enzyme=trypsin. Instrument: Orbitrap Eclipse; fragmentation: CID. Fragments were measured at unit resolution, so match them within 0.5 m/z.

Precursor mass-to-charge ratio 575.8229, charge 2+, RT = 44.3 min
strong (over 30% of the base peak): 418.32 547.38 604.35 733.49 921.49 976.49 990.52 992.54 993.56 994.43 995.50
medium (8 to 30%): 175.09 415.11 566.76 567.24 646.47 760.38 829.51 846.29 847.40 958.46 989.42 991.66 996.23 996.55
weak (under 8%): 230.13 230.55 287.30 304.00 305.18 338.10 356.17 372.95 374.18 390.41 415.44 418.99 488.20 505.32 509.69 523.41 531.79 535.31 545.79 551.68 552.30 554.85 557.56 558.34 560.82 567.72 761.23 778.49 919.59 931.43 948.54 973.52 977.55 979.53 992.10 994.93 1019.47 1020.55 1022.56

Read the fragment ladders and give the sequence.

Precursor neutral mass is 1149.631 Da (m/z 575.8229, charge state 2+).

y series, C-terminal end first, starting from the mass of water plus a proton (19.018):
y1 175.09: +156.07 = R
y2 304.00: +128.91 = E
y4 505.32: +201.32 = a mass that would fit N + S
y5 604.35: +99.03 = V
y6 733.49: +129.14 = E
Last y ion to whole peptide (MH+): 417.15 = L/I with the terminal +304.21

b ladder, starting at 1.007 for a proton, read from the N-terminus:
b1 418.32: +417.31 = L/I with the terminal +304.21
b2 547.38: +129.06 = E
b3 646.47: +99.09 = V
b4 760.38: +113.91 = N
b6 976.49: +216.11 = a mass that would fit D + T, or E + S
Taking water and the last b ion from MH+ leaves 156.14 = R

Joining the ladders at b 760.38 and y 304.00: 87.27 = S

The matched peptide is (+304.21)-IEVNSER, calculated mass 1149.631 Da. The ladders do not distinguish L from I.

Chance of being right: 99%
Peak assignments: y1 = 175.09; y2 = 304.00; a1 = 390.41; b1 = 418.32; y4-NH3 = 488.20; y4 = 505.32; b2 = 547.38; precursor-H2O^2 = 566.76; y5 = 604.35; b3 = 646.47; y6 = 733.49; b4 = 760.38; b4 iso1 = 761.23; b5-H2O = 829.51; a6 = 948.54; b6-H2O = 958.46; b6 = 976.49; b6 iso1 = 977.55